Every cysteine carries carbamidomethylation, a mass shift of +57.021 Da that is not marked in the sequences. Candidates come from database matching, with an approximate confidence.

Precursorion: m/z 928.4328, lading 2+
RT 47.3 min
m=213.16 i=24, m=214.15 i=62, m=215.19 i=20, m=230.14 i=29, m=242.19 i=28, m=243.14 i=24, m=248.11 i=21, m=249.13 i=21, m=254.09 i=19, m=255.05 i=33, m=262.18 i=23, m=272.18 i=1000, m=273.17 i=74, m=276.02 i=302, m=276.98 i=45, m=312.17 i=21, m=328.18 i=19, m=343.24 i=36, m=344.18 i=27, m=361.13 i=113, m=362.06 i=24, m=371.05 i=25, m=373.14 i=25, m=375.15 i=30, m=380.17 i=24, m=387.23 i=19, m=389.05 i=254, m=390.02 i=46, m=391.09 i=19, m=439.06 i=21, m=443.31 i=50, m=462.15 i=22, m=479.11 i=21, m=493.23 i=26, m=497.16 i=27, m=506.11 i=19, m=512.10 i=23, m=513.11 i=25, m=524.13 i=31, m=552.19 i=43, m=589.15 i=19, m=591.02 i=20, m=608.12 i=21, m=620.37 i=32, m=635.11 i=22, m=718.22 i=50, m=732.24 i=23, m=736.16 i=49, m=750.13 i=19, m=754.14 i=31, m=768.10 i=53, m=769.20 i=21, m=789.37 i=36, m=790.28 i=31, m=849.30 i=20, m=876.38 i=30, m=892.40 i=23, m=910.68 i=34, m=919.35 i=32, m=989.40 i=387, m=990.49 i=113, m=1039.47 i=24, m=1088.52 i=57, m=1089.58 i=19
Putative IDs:
  CDIYTDVPGVFTTDPR (confidence 0.99)
Modified residues: only the fixed ones; Formula: C81H122N20O28S; Calculated mass: 1854.8458 Da; Precursor error: +2.8 ppm; Bonds covered: 9 of 15; Protein: Aspartokinase 2 (lysC, P08495); Species: Bacillus subtilis; Neutral mass: 1854.851 Da
Fragment ions:
ion	m/z
y2-H2O	254.09
y2-NH3	255.05
y2	272.18
b2	276.02
a3	361.13
b3-H2O	371.05
y3	387.23
b3	389.05
b3+i	390.02
a4	524.13
b4	552.19
y5	589.15
b5-H2O	635.11
b7-H2O	849.30
y8	892.40
y9	989.40
y9+i	990.49
y10	1088.52
y10+i	1089.58

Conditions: The biological material was derived from Bacillus subtilis subsp. subtilis NCIB 3610 = ATCC 6051 = DSM 10. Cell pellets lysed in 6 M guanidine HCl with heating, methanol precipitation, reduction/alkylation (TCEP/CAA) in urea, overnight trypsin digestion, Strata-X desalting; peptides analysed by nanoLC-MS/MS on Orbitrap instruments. Sample details: strain: NCIB 3610; material: pellicle biofilm cells; time: 32 h. The protein sample was treated with trypsin for digestion. Fragmented by HCD. Fragments were measured at unit resolution, so match them within 0.5 m/z.